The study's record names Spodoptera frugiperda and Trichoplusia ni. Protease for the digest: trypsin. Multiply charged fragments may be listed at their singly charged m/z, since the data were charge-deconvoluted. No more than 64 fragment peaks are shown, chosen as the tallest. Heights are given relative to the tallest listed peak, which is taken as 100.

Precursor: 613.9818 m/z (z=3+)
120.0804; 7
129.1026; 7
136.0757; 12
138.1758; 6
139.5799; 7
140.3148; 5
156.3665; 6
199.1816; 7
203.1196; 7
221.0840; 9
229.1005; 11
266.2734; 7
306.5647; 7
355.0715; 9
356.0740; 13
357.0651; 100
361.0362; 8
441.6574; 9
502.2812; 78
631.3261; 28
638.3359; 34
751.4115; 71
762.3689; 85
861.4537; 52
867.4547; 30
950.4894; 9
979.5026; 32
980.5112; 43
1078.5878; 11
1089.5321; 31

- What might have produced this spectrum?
  #1 KFAQYLPMVMEPVMR: 99%

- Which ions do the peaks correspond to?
  120.0804 [imm F], 136.0757 [imm Y], 203.1196 [y3++], 229.1005 [int PM], 502.2812 [y4], 631.3261 [y5], 638.3359 [b5], 751.4115 [b6], 762.3689 [y6], 861.4537 [y7], 979.5026 [b8], 1078.5878 [b9], 1089.5321 [y9]

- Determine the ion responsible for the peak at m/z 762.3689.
  The peak at m/z 762.3689 comes from y6, that is, the last 6 residues (MEPVMR), charge 1+.